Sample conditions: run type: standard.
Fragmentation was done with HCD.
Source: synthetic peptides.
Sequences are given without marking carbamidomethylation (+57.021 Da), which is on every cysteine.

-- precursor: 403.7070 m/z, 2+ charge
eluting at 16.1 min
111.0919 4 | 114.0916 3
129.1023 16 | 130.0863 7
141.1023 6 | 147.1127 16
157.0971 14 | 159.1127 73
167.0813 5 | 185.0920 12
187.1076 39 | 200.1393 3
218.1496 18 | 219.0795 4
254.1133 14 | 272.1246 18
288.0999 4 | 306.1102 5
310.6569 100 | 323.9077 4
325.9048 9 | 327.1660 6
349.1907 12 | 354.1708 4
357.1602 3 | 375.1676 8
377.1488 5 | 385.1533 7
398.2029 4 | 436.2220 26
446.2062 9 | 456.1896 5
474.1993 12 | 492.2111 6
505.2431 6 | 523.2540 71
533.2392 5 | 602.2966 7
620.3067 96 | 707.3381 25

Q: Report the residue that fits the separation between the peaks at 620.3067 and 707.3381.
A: That is a gap of 87.0314, so it matches serine (S) (residue mass 87.0320).

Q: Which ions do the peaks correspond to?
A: 147.1127 = y1 +K; 218.1496 = y2 +A; 349.1907 = y3 +M; 436.2220 = y4 +S; 523.2540 = y5 +S; 620.3067 = y6 +P; 310.6569 = y6(2+); 707.3381 = y7 +S; 354.1708 = y7(2+); 187.1076 = b2 +VS; 129.1023 = y1-H2O; 130.0863 = y1-NH3; 200.1393 = y2-H2O; 505.2431 = y5-H2O; 602.2966 = y6-H2O; 159.1127 = a2; 157.0971 = int SP-CO; 167.0813 = int SP-H2O; 185.0920 = int SP; 219.0795 = int SM; 254.1133 = int SPS-H2O; 272.1246 = int SPS; 288.0999 = int SSM-H2O; 306.1102 = int SSM; 377.1488 = int SSMA; 474.1993 = int PSSMA

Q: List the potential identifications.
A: VSPSSMAK
Probability correct: 0.99
Next best: -

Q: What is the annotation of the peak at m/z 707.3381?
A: m/z 707.3381: y7, the last 7 residues (SPSSMAK), charge 1+.

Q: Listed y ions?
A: y1, y2, y3, y4, y5, y6 and y7.

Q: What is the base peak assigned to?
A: The annotation at m/z 310.6569 is y6(2+), which stands for the last 6 residues (PSSMAK), charge 2+.

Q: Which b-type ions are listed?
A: b2.